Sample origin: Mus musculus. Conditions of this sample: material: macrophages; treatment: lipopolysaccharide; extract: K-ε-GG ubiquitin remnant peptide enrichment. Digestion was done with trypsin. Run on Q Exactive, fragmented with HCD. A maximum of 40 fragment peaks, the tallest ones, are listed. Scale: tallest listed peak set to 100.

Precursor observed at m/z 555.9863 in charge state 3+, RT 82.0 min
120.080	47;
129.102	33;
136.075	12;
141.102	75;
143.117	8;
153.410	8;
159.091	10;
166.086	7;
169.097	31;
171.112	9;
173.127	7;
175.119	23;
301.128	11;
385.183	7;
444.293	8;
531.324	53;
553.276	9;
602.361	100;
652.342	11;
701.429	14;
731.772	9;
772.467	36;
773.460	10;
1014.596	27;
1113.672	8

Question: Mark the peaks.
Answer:
175.119  y1 +R
444.293  y4 +VLG
531.324  y5 +S
602.361  y6 +A
701.429  y7 +V
772.467  y8 +A
1014.596  y9 +K(+114.04)
1113.672  y10 +V
169.097  b2 +AP
553.276  b5 +PTW
652.342  b6 +V
141.102  a2
143.117  internal AV-CO
171.112  internal AV
385.183  internal PTW
159.091  imm(W)

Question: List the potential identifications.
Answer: APPTWVK(+114.04)AVASVLGR (prob. 0.99)

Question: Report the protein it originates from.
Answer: (Lyso)-N-acylphosphatidylethanolamine lipase (Abhd4, Q8VD66), residues 186 to 200.

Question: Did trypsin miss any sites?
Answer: Missed sites: 0.

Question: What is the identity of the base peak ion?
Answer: The peak at m/z 602.361 comes from y6, that is, the last 6 residues (ASVLGR), charge 1+.